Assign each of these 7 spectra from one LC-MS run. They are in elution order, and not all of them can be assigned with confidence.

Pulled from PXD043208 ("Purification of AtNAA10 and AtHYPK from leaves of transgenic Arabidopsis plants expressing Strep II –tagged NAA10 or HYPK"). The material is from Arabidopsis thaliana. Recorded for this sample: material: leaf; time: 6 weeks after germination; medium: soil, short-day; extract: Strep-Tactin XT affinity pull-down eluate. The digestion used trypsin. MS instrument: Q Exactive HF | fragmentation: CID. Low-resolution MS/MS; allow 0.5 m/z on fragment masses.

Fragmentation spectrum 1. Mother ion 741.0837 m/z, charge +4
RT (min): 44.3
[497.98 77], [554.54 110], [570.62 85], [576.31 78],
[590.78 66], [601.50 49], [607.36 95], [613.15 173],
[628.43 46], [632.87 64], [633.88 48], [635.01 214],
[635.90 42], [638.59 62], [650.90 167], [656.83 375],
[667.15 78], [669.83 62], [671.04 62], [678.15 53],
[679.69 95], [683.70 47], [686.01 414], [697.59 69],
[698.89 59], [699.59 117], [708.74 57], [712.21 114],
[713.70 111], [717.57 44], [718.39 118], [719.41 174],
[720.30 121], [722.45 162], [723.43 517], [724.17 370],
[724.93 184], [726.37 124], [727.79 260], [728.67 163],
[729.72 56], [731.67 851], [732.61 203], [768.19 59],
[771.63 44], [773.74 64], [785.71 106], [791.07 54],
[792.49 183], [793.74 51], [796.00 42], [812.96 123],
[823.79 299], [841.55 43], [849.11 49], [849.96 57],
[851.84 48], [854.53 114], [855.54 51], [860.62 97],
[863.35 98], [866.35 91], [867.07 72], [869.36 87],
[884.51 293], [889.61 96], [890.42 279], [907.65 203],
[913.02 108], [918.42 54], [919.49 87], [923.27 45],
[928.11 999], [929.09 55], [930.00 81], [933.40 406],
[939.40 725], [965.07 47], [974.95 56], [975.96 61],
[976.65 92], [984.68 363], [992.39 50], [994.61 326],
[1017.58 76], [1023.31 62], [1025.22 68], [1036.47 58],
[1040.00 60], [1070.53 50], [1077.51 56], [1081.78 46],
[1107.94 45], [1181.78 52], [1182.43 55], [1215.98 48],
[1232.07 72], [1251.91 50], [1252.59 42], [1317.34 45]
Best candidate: KSNEN(deam)GDTPNHPM(ox)GQTELSDGQLEAFK [55%]; or KSNENGDTPNHPM(ox)GQ(deam)TELSDGQLEAFK [15%]; or KSNENGDTPN(deam)HPM(ox)GQTELSDGQLEAFK [10%]; or KSN(deam)ENGDTPNHPM(ox)GQTELSDGQLEAFK [10%]
Peak annotations, assuming the first: 554.54 y10^2+; 607.36 y5; 656.83 b18^3+; 686.01 b19^3+; 724.17 b20^3+; 792.49 y7; 812.96 b15^2+; 823.79 b23^3+; 854.53 b16-H2O^2+; 863.35 b16^2+; 889.61 y8-H2O; 890.42 b25^3+ or y8-NH3; 907.65 y8; 928.11 b17^2+; 939.40 b26^3+; 984.68 b18^2+; 994.61 y9

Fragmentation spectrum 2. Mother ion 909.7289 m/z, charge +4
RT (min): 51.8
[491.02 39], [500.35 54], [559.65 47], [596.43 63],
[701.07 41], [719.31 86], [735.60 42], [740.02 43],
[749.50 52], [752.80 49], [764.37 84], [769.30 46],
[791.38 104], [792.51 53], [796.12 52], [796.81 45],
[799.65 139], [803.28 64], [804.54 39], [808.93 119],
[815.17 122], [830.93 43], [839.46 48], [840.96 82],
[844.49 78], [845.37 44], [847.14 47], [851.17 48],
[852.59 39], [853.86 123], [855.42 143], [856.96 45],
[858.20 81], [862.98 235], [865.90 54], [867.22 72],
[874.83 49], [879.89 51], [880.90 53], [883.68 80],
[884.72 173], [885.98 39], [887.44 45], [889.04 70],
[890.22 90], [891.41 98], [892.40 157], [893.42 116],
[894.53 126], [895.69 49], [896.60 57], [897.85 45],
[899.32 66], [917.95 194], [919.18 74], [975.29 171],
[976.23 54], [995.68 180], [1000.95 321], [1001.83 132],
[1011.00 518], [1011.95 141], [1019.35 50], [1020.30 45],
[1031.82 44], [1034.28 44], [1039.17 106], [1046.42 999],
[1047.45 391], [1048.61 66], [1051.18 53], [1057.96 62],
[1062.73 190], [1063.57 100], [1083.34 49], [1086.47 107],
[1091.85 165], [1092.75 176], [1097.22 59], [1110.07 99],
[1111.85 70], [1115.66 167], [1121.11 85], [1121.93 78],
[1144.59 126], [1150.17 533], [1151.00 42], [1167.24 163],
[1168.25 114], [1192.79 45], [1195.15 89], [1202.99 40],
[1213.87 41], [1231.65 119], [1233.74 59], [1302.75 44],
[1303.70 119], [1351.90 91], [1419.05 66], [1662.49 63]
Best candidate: TSSSSADRPQTLANKAADQGLVILQSPTVGYFRR with an M+1 precursor [40%]; or TSSSSADRPQTLANKAADQGLVILQ(deam)SPTVGYFRR [20%]; or TSSSSADRPQTLANKAADQ(deam)GLVILQSPTVGYFRR [10%]; or TSSSSADRPQTLAN(deam)KAADQGLVILQSPTVGYFRR [10%]
Peak annotations, assuming the first: 892.40 b18-H2O^2+; 975.29 y17^2+; 995.68 y8; 1000.95 y27^3+; 1011.00 y18^2+; 1039.17 y28^3+; 1046.42 y19^2+; 1062.73 y29^3+; 1091.85 y30^3+ or b22-NH3^2+; 1110.07 y20^2+; 1167.24 y21^2+; 1231.65 b12; 1302.75 b13

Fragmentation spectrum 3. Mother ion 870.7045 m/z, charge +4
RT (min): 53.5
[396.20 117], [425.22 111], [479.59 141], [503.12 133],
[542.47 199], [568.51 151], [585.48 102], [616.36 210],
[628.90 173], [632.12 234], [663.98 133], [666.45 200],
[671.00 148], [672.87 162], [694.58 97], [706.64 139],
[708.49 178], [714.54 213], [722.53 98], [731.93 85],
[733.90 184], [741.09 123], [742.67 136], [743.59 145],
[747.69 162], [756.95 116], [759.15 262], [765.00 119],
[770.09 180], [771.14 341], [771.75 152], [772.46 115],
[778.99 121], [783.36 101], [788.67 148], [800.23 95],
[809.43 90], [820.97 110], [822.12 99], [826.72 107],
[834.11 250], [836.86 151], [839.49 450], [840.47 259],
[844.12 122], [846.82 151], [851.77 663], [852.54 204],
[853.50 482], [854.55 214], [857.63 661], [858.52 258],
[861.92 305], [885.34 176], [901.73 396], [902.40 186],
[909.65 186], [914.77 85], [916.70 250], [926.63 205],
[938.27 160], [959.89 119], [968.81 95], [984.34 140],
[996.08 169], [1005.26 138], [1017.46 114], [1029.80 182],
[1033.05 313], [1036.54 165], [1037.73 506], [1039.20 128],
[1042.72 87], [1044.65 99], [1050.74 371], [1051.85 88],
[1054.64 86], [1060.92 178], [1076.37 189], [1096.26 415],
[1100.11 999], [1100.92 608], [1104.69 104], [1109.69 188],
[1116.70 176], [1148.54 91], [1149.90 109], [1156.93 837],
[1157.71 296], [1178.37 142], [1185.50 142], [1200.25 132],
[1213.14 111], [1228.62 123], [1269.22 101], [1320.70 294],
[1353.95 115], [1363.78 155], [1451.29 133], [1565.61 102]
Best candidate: TSSSSADRPQTLANKAADQGLVILQSPTVGYFR with an M+1 precursor [99%]
Theoretical neutral mass: 3477.7852 Da
Explained intensity: 28%
Cleavages seen: 11 of 32
Peak annotations: 503.12 b6-H2O; 542.47 y4; 616.36 b12^2+; 839.49 y7; 840.47 y7 iso1; 844.12 b17^2+; 851.77 b25^3+; 901.73 b18^2+; 926.63 y8; 1017.46 b10; 1036.54 y9-H2O; 1050.74 b21^2+; 1054.64 y9; 1100.11 b22^2+; 1156.93 b23^2+; 1213.14 b24^2+; 1320.70 b26^2+

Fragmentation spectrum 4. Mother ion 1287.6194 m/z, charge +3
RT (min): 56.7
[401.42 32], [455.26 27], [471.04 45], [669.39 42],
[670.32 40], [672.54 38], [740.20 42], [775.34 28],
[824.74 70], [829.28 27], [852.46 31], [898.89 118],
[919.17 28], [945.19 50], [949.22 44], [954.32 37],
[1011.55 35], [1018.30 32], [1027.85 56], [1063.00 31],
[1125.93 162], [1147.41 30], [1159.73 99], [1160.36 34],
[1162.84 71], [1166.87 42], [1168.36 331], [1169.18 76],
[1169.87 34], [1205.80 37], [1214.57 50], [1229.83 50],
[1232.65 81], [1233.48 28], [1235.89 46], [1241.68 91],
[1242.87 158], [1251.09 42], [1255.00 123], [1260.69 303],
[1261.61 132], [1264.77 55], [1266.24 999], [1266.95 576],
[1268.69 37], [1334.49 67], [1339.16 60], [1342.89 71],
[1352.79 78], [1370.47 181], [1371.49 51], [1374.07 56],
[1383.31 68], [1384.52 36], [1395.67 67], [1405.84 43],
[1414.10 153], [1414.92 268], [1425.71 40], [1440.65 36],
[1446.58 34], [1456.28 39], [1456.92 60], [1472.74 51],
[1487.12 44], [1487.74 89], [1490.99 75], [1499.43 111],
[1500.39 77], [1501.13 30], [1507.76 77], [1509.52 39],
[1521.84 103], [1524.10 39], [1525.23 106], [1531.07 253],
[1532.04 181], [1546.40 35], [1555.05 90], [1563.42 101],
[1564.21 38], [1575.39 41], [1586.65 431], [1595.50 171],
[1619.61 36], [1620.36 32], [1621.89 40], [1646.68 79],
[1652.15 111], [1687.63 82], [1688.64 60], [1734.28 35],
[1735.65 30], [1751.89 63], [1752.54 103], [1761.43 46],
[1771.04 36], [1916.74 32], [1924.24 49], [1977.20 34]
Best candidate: SAAEEALQSFSGVTM(ox)PNAEQ(deam)PFRLNWASFSTGEKR [30%]; or SAAEEALQSFSGVTM(ox)PNAEQPFRLN(deam)WASFSTGEKR [30%]
Peak annotations, assuming the first: 898.89 y15^2+; 1063.00 y18^2+; 1159.73 y20-H2O^2+; 1260.69 b13-NH3; 1261.61 b13-NH3 iso1; 1370.47 y24^2+; 1395.67 y12; 1414.10 y25^2+; 1487.74 y26^2+; 1507.76 b15-H2O; 1531.07 y27^2+; 1586.65 y28-H2O^2+ or y28-NH3^2+; 1595.50 y28^2+; 1652.15 y29^2+; 1687.63 y30^2+; 1751.89 y31^2+

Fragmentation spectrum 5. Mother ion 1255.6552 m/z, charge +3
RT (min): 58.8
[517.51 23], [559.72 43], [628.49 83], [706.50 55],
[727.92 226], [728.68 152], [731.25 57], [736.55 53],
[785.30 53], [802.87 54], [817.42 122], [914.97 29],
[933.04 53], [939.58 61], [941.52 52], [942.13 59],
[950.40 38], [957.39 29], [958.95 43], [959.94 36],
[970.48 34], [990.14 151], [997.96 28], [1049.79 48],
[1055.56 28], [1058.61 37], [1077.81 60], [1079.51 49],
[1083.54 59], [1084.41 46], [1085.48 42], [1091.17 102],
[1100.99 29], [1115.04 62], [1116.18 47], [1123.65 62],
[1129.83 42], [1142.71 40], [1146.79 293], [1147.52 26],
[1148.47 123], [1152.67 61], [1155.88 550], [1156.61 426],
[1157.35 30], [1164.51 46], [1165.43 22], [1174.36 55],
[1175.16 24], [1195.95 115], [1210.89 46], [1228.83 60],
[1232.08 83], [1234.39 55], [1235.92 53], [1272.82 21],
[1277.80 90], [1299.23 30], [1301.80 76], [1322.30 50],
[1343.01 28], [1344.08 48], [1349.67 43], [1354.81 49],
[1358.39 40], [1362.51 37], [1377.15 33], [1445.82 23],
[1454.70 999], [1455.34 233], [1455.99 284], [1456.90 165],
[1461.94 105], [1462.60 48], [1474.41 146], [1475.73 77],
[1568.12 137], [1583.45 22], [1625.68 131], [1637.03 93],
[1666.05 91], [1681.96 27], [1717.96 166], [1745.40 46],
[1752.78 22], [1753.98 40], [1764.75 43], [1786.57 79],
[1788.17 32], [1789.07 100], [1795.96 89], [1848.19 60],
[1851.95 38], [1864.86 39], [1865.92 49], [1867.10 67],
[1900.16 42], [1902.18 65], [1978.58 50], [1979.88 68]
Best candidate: KM(ox)QIGSGVPYSPLSPLDIPTVIPPSDTPQSEVLER with an M+1 precursor [80%]
Peak annotations: 517.51 b4; 628.49 y5-NH3; 727.92 y13^2+; 817.42 b8; 933.04 y17^2+; 939.58 y8-H2O; 1058.61 y9; 1077.81 b10; 1146.79 b22-H2O^2+ or b11-H2O; 1155.88 b22^2+; 1156.61 y10-NH3; 1164.51 b11; 1165.43 b11 iso1; 1195.95 y22^2+; 1454.70 y13; 1461.94 b14; 1474.41 y27^2+; 1568.12 y14; 1900.16 b18

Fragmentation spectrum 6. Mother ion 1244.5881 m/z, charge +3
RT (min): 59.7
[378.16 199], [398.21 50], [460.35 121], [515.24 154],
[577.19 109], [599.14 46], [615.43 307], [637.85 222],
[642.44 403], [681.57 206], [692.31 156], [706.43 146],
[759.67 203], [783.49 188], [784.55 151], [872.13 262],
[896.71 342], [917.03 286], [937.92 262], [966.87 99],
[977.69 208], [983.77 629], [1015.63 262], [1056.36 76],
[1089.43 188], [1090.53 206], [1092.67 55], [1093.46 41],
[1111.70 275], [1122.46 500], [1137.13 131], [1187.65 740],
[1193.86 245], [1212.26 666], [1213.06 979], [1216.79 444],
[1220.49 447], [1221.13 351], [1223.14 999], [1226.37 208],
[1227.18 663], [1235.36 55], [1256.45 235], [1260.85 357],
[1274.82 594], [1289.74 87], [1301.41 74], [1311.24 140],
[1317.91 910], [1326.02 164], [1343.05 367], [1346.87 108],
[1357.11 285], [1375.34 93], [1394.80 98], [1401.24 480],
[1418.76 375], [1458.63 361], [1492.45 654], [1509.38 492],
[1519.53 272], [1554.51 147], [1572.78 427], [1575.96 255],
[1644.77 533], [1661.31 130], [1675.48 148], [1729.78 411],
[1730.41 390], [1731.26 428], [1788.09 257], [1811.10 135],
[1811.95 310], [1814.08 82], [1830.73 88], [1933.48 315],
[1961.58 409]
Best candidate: C(cam)LGLYSESGQ(deam)YSSDQIEKLNALYQSLSEQYTR [40%]; or C(cam)LGLYSESGQYSSDQ(deam)IEKLNALYQSLSEQYTR [20%]; or C(cam)LGLYSESGQYSSDQIEKLNALYQSLSEQYTR with an M+1 precursor [10%]; or C(cam)LGLYSESGQYSSDQIEKLN(deam)ALYQSLSEQYTR [5%]
Peak annotations, assuming the first: 637.85 y10^2+; 783.49 y6; 896.71 y7; 983.77 y8; 1092.67 y18^2+; 1111.70 y9; 1193.86 y20^2+; 1274.82 y10; 1311.24 b23^2+; 1346.87 b12; 1375.34 b24^2+; 1418.76 b25^2+; 1458.63 y12; 1554.51 y27-H2O^2+; 1572.78 y13; 1644.77 y28^2+; 1729.78 y30^2+; 1814.08 y15

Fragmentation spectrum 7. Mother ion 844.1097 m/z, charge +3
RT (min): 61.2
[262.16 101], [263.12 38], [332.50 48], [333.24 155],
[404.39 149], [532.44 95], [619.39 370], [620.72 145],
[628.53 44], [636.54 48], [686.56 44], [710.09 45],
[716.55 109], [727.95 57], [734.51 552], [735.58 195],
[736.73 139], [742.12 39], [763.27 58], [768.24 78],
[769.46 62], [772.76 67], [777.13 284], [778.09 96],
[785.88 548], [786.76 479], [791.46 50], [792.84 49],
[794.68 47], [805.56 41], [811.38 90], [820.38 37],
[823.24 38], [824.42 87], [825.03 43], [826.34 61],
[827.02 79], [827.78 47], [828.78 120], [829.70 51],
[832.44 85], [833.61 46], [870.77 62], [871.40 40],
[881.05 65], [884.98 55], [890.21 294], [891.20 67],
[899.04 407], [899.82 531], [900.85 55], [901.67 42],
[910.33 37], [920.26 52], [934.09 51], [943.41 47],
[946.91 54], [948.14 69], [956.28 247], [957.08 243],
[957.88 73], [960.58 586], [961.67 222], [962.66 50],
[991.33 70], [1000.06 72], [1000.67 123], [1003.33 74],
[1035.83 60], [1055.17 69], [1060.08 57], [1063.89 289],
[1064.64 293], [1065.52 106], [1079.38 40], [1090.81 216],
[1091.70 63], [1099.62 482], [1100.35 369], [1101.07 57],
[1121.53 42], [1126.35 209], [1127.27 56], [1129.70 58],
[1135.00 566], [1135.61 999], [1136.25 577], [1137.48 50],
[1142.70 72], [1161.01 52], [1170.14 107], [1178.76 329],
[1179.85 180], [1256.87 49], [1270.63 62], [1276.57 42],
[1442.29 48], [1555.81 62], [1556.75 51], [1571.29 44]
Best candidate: LKDC(triox)IAVHTLLDTVLLDSQAASR [75%]
Peak annotations: 262.16 y2; 333.24 y3; 404.39 y4; 532.44 y5; 619.39 y6; 628.53 b11^2+; 734.51 y7; 735.58 y7 iso1; 777.13 b14-H2O^2+; 785.88 b14^2+; 791.46 b7; 870.77 y16^2+; 890.21 b16-H2O^2+; 899.04 b16^2+; 920.26 y17^2+; 960.58 y9; 961.67 y9 iso1; 1000.06 b18^2+; 1063.89 b19^2+; 1090.81 b20-H2O^2+; 1099.62 b20^2+; 1126.35 b21-H2O^2+; 1135.00 b21^2+; 1136.25 y21-H2O^2+; 1178.76 b22^2+